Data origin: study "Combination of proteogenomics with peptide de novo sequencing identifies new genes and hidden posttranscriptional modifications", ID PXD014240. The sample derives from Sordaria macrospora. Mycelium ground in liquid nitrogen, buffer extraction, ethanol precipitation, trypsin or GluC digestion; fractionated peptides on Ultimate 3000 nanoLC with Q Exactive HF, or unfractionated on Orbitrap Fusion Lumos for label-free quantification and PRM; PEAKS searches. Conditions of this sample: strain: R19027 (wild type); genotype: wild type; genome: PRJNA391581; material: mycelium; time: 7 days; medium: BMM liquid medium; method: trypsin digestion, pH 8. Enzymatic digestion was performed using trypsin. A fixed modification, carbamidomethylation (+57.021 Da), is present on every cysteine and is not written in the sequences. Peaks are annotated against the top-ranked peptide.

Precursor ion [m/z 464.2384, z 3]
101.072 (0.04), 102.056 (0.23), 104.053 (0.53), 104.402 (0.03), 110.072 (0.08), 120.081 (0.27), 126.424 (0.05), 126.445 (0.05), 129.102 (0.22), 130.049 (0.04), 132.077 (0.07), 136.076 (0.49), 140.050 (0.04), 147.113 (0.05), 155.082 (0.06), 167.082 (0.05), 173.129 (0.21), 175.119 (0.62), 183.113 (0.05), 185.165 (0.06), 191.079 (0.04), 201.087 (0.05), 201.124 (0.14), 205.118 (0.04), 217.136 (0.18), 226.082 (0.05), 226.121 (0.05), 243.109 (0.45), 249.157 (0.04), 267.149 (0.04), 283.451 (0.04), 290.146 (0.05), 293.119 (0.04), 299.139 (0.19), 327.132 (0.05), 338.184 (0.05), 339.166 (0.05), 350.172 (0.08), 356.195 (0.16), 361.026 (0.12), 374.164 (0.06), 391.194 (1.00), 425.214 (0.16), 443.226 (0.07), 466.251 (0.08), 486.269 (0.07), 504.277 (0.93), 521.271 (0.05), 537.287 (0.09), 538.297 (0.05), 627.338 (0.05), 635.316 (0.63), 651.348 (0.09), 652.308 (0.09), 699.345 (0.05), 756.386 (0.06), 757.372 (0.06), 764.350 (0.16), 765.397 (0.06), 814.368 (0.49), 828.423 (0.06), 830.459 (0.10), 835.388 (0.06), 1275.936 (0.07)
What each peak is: 101.072 (imm(Q)); 102.056 (imm(E)); 104.053 (imm(M)); 173.129 (IS-CO internal); 175.119 (y1); 183.113 (IS-H2O internal); 201.087 (AE internal); 201.124 (IS internal); 226.082 (b2-NH3); 243.109 (b2); 290.146 (y2); 338.184 (b3-H2O); 339.166 (b3-NH3); 356.195 (b3); 374.164 (y3-NH3); 391.194 (y3); 425.214 (b4-H2O); 443.226 (b4); 486.269 (y4-H2O); 504.277 (y4); 538.297 (b5-H2O); 627.338 (b6); 635.316 (y5); 756.386 (b7); 764.350 (y6); 835.388 (y7)
Best candidate: NQISLAEMITDR
Match confidence: 99%
Calculated monoisotopic mass: 1389.6922 Da | Bonds covered: 10 of 11 | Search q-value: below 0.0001 | Species: Sordaria macrospora | Precursor neutral mass: 1389.693 Da | Stretches of unproven order: N1-Q2